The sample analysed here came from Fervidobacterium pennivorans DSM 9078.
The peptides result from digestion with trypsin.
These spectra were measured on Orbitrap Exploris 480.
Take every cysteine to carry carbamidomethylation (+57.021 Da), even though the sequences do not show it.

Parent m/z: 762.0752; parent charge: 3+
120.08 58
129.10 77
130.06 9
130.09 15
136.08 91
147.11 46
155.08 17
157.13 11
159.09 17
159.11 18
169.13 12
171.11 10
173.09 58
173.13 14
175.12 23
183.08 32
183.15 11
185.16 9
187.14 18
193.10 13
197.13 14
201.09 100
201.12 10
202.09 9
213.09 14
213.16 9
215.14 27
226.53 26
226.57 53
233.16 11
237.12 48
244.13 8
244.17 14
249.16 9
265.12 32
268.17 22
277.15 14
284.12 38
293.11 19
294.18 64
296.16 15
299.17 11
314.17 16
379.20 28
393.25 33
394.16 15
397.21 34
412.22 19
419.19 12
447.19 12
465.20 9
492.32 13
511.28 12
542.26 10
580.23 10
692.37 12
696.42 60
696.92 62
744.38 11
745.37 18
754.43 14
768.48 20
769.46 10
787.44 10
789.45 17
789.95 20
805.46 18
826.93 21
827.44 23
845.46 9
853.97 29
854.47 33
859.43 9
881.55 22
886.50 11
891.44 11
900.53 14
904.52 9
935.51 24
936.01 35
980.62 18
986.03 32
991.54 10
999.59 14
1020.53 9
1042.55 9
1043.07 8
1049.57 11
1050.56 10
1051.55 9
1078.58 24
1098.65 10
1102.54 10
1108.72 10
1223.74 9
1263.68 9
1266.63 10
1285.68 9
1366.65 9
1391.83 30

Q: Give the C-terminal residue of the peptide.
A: K (lysine).

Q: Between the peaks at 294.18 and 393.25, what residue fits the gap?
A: The gap equals 99.07 and corresponds to valine (V), which has a residue mass of 99.07.

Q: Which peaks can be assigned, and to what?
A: {"y1 +K": 147.11, "y2 +F": 294.18, "y3 +V": 393.25, "y3 2+": 197.13, "y4 +V": 492.32, "y7 +IYI": 881.55, "y8 +V": 980.62, "y9 +K": 1108.72, "y10 +D": 1223.74, "y12 +PA": 1391.83, "y12 2+": 696.42, "y14 2+ +AD": 789.45, "y15 2+ +E": 853.97, "y16 2+ +Y": 935.51, "y17 2+ +T": 986.03, "b2 +EA": 201.09, "b3 +I": 314.17, "y1-H2O": 129.10, "y1-NH3": 130.09, "y2-NH3": 277.15, "y15-NH3 2+": 845.46, "b2-H2O": 183.08, "b3-H2O": 296.16, "b4-H2O": 397.21, "a2": 173.09, "internal-VI-CO": 185.16, "internal-IT-CO": 187.14, "internal-DP": 213.09, "internal-VI": 213.16, "internal-IT": 215.14, "internal-TY-CO": 237.12, "internal-DK": 244.13, "internal-TY": 265.12, "internal-ADP": 284.12, "internal-YE": 293.11, "internal-TYE": 394.16, "internal-PADK": 412.22, "internal-TYEA": 465.20, "F immonium": 120.08, "Y immonium": 136.08, "b2 M+1": 202.09, "y12 2+ M+1": 696.92, "y14 2+ M+1": 789.95, "y15 2+ M+1": 854.47, "y16 2+ M+1": 936.01}

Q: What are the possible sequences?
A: EAITYEADPADKVIYIVVFK, probability 99%